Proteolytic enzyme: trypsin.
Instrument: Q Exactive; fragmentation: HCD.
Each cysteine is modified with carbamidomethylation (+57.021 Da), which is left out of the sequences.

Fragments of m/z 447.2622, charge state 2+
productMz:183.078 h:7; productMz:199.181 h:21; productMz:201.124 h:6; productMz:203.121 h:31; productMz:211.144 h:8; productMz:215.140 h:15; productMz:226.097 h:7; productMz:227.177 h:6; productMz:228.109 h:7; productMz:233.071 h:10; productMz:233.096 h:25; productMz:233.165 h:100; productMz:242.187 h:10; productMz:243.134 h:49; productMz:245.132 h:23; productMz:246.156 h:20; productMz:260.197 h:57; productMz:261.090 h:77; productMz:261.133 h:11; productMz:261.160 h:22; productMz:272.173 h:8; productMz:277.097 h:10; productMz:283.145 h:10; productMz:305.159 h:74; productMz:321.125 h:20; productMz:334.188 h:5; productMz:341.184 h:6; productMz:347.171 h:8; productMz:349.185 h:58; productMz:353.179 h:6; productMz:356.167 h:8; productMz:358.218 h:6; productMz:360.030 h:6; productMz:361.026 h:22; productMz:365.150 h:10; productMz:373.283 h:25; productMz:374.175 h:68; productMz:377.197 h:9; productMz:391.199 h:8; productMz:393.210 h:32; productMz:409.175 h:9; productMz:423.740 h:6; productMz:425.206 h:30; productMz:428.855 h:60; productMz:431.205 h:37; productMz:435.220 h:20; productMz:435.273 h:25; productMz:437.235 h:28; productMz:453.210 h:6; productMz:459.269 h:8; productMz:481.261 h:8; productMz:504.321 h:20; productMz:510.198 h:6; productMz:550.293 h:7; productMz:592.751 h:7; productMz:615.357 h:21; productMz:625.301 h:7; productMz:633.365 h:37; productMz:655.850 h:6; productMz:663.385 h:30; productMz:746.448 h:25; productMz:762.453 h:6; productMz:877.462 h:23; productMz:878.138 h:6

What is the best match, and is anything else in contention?
FLEMLLK
Posterior probability: 98%

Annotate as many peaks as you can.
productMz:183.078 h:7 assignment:n/a; productMz:199.181 h:21 assignment:n/a; productMz:201.124 h:6 assignment:n/a; productMz:203.121 h:31 assignment:n/a; productMz:211.144 h:8 assignment:n/a; productMz:215.140 h:15 assignment:n/a; productMz:226.097 h:7 assignment:n/a; productMz:227.177 h:6 assignment:n/a; productMz:228.109 h:7 assignment:n/a; productMz:233.071 h:10 assignment:n/a; productMz:233.096 h:25 assignment:n/a; productMz:233.165 h:100 assignment:a2; productMz:242.187 h:10 assignment:y2-H2O; productMz:243.134 h:49 assignment:n/a; productMz:245.132 h:23 assignment:n/a; productMz:246.156 h:20 assignment:n/a; productMz:260.197 h:57 assignment:y2; productMz:261.090 h:77 assignment:n/a; productMz:261.133 h:11 assignment:n/a; productMz:261.160 h:22 assignment:b2; productMz:272.173 h:8 assignment:n/a; productMz:277.097 h:10 assignment:n/a; productMz:283.145 h:10 assignment:n/a; productMz:305.159 h:74 assignment:n/a; productMz:321.125 h:20 assignment:n/a; productMz:334.188 h:5 assignment:n/a; productMz:341.184 h:6 assignment:n/a; productMz:347.171 h:8 assignment:n/a; productMz:349.185 h:58 assignment:n/a; productMz:353.179 h:6 assignment:n/a; productMz:356.167 h:8 assignment:LEM-H2O internal; productMz:358.218 h:6 assignment:MLL internal; productMz:360.030 h:6 assignment:n/a; productMz:361.026 h:22 assignment:n/a; productMz:365.150 h:10 assignment:n/a; productMz:373.283 h:25 assignment:y3; productMz:374.175 h:68 assignment:LEM internal; productMz:377.197 h:9 assignment:n/a; productMz:391.199 h:8 assignment:n/a; productMz:393.210 h:32 assignment:n/a; productMz:409.175 h:9 assignment:n/a; productMz:423.740 h:6 assignment:n/a; productMz:425.206 h:30 assignment:n/a; productMz:428.855 h:60 assignment:n/a; productMz:431.205 h:37 assignment:n/a; productMz:435.220 h:20 assignment:n/a; productMz:435.273 h:25 assignment:n/a; productMz:437.235 h:28 assignment:n/a; productMz:453.210 h:6 assignment:n/a; productMz:459.269 h:8 assignment:n/a; productMz:481.261 h:8 assignment:n/a; productMz:504.321 h:20 assignment:y4; productMz:510.198 h:6 assignment:n/a; productMz:550.293 h:7 assignment:n/a; productMz:592.751 h:7 assignment:n/a; productMz:615.357 h:21 assignment:y5-H2O; productMz:625.301 h:7 assignment:n/a; productMz:633.365 h:37 assignment:y5; productMz:655.850 h:6 assignment:n/a; productMz:663.385 h:30 assignment:n/a; productMz:746.448 h:25 assignment:y6; productMz:762.453 h:6 assignment:n/a; productMz:877.462 h:23 assignment:n/a; productMz:878.138 h:6 assignment:n/a

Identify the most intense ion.
The ion at m/z 233.165 is a2, corresponding to the first 2 residues (FL), charge 1+, minus CO.

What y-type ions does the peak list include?
y2, y3, y4, y5 and y6.